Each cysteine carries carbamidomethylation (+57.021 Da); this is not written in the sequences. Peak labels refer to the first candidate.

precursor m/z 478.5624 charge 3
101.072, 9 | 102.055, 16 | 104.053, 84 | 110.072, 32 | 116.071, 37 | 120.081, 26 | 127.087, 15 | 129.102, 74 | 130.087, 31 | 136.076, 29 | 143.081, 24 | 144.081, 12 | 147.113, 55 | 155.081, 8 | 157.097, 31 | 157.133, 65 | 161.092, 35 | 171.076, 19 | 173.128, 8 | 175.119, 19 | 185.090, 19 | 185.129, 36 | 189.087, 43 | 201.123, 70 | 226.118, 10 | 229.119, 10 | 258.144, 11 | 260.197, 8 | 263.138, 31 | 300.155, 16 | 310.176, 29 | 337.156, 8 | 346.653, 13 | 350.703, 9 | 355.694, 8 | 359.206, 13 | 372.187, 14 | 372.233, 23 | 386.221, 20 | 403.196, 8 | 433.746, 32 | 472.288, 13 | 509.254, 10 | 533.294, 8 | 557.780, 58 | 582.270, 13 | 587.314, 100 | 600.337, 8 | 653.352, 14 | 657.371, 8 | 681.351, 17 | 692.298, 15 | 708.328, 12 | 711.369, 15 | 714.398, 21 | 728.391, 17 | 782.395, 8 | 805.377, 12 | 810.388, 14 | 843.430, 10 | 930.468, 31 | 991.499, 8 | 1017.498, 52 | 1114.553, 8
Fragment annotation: 104.053 [Imm-M], 129.102 [y1-H2O+], 557.780 [y10++], 147.113 [y1+], 1017.498 [y9+], 189.087 [b2+], 161.092 [a2+], 110.072 [Imm-H], 130.087 [y1-NH3+], 930.468 [y8+], 136.076 [Imm-Y], 310.176 [y2+], 714.398 [y6+], 171.076 [b2-H2O+], 102.055 [Imm-E], 372.187 [y10+++], 843.430 [y7+], 509.254 [y9++], 1114.553 [y10+], 657.371 [y5+]
Top candidate: STMPSSEGPHIYK
Confidence: 99%
PTMs: none; Error: -0.2 ppm; Bond coverage: 9 of 12; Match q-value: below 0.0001; Residues the ladder does not order: S1-T2, P9-I11

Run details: Species of origin: Mus musculus. The protein sample was treated with trypsin for digestion.